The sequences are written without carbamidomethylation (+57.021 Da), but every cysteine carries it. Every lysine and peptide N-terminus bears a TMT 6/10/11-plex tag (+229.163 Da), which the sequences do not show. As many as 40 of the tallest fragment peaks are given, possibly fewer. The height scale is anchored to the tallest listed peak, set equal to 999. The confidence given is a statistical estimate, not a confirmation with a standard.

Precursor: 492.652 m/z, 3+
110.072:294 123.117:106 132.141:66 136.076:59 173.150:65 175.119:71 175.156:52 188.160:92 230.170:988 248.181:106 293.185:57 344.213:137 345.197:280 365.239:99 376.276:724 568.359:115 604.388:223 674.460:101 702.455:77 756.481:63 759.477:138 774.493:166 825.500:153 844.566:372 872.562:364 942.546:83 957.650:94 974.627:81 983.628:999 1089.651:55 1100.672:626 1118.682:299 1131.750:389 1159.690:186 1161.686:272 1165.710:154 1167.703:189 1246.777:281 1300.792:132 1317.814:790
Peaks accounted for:
* 376.276 = y1 +K
* 604.388 = y3 +ID
* 774.493 = y5 +GL
* 1131.750 = y6 +K
* 345.197 = b1 +D
* 702.455 = b2 +K
* 759.477 = b3 +G
* 872.562 = b4 +L
* 1100.672 = b6 +ID
* 756.481 = y5-H2O
* 674.460 = a2
* 844.566 = a4
* 230.170 = cleaved tag
Best match: DKGLIDK
Assignment confidence: high
Other possibilities: none
Mods: only the fixed ones
Elemental formula: C58[13C]12H121N12[15N]3O18
Theoretical neutral mass: 1474.9328 Da
Intensity explained: 47%
Cleavages seen: 5 of 6
Observed mass: 1474.934 Da

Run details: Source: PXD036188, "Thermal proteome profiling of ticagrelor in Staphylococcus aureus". The sample was prepared from Staphylococcus aureus. Recorded for this sample: tmt mix: ticagrelor doses and temperatures (2D thermal proteome profiling). The sample was digested using trypsin. Instrument of acquisition: Q Exactive.